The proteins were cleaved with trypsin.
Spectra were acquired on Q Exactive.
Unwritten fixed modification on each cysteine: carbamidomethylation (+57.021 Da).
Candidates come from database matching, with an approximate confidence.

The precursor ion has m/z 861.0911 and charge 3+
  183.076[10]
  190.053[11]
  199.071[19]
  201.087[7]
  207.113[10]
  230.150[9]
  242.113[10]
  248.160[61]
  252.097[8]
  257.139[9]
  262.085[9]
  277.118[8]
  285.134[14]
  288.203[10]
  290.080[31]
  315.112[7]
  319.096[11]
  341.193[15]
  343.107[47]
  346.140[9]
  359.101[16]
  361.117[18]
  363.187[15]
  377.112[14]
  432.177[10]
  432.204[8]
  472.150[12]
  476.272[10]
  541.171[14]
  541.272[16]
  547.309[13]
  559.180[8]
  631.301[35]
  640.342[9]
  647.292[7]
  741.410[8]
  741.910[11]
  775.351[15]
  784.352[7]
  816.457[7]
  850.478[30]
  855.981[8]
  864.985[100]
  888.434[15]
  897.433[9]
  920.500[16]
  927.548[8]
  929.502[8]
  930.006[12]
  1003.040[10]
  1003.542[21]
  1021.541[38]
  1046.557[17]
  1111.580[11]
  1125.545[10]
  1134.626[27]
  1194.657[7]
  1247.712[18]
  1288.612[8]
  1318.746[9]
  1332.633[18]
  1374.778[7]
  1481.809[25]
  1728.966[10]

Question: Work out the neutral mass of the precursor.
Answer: 2580.251 Da; that is (m/z − 1.00728) times 3.

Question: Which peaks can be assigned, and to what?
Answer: b2-18 = 183.08 | b2 = 201.09 | y2-18 = 230.15 | internal PGS = 242.11 | y2 = 248.16 | b3-18 = 343.11 | internal CES-18 = 359.10 | b3 = 361.12 | y3 = 363.19 | internal CES = 377.11 | b4-18 = 472.15 | y4 = 476.27 | y5 = 547.31 | b5-18 = 559.18 | y15^2 = 816.46 | y16-18^2 = 855.98 | y16^2 = 864.99 | y17-18^2 = 920.50 | y9 = 927.55 | y17^2 = 929.50 | y17^2 13C = 930.01 | y18^2 = 1003.04 | y18^2 13C = 1003.54 | y19^2 = 1046.56 | y12 = 1374.78 | y16 = 1728.97

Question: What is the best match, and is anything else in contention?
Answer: EACESFEPGSIQYRPIGIALDTK
Probability: 99%
Likely interfering peptide: HFATFGNLSTNAAILGNPLVAEHGK (3+), giving b2 = 285.13 | y3 = 341.19 | y5 = 541.27 | y6 = 640.34 | b7 = 775.35 | y8 = 850.48 | b8 = 888.43 | y10 = 1021.54 | y11 = 1134.63 | y12 = 1247.71 | y13 = 1318.75 | b13 = 1332.63